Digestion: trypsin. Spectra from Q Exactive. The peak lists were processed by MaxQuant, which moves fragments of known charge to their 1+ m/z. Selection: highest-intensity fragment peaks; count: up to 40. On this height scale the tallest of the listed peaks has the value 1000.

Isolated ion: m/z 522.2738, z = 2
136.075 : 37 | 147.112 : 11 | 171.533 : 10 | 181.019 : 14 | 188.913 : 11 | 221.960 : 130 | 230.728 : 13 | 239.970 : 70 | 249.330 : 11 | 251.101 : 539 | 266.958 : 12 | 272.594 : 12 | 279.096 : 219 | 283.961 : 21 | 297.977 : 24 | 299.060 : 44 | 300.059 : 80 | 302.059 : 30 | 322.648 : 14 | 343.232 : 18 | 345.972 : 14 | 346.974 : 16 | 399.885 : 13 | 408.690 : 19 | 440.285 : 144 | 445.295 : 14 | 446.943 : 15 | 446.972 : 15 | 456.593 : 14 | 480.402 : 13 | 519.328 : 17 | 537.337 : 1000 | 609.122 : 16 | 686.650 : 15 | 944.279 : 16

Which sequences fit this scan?
DYLDPPPVK, probability 99%

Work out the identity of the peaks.
y1 (147.11), y3 (343.23), y4 (440.29), y5 (537.34), b2 (279.10), a2 (251.10), imm Y (136.08)